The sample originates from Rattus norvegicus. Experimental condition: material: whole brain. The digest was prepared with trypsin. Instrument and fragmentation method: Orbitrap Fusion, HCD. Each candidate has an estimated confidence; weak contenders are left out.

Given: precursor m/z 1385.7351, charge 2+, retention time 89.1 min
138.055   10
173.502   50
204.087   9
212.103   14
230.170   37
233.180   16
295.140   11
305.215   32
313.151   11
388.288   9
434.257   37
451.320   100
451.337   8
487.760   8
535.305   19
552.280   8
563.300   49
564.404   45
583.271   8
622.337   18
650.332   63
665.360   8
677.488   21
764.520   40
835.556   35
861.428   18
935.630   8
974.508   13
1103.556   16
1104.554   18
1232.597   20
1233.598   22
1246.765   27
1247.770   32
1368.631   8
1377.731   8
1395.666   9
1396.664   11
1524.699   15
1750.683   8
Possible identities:
- [TMTpro]-EESPNLEEYEPNTVASLLK[TMTpro]	confident
Modified residues: a TMTpro tag on the N-terminus and a TMTpro tag on K19
Monoisotopic mass: 2769.4570 Da
Precursor error: -0.5 ppm
Explained intensity: 78%
Bonds covered: 14 of 18
Observed mass: 2769.456 Da
Order taken from the database: P4-N5, P11-V14
Annotation: [(212.103, "internal-PN"), (295.140, "internal-PNT-H2O"), (305.215, "tag ion"), (313.151, "internal-PNT"), (434.257, "b1"), (451.320, "y1"), (535.305, "a2"), (563.300, "b2"), (564.404, "y2"), (583.271, "internal-PNLEE"), (622.337, "a3"), (650.332, "b3"), (677.488, "y3"), (764.520, "y4"), (835.556, "y5"), (861.428, "b5"), (974.508, "b6"), (1103.556, "b7"), (1104.554, "b7 isotope"), (1232.597, "b8"), (1233.598, "b8 isotope"), (1246.765, "y9"), (1247.770, "y9 isotope"), (1395.666, "b9"), (1396.664, "b9 isotope"), (1524.699, "b10")]